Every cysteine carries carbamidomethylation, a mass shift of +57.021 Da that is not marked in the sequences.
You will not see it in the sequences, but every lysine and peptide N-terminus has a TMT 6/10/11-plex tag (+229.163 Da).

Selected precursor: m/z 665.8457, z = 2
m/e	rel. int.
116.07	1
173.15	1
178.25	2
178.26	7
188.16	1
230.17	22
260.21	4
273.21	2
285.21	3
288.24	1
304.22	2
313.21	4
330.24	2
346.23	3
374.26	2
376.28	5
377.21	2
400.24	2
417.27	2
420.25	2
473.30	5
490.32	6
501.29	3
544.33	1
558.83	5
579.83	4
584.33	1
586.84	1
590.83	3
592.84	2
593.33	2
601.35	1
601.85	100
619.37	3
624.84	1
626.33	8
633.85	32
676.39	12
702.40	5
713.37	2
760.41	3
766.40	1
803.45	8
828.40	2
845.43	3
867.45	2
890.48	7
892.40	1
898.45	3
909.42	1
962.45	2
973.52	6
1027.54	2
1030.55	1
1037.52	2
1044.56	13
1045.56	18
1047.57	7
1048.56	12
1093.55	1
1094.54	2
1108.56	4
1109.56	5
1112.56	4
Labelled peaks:
mz,ion
376.28,y1
490.32,y2
619.37,y3
766.40,y4
867.45,y5
377.21,b1
473.30,y2-NH3
601.35,y3-H2O
702.40,y4-CH4SO
803.45,y5-CH4SO
890.48,y6-CH4SO
400.24,b2-CH4SO
501.29,b3-CH4SO
633.85,precursor-CH4SO^2+
230.17,intact tag
Candidates, best first:
* M(ox)STM(ox)ENK, highly likely, 90%
Mods: oxidation on M1 and oxidation on M4
Monoisotopic mass: 1329.6674 Da
Precursor error: +7.1 ppm
Explained intensity: 27%
Backbone bonds with an ion: 6 of 6
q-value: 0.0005
Species: Desulfitobacterium hafniense
Order not shown by the fragments: none

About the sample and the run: Sample: Desulfitobacterium hafniense DCB-2. The sample: strain: DCB-2; material: cells; extract: OFF-Gel peptide fraction; fraction: 07. Proteins were cut into peptides with trypsin. Acquisition: HCD on Orbitrap Fusion Lumos.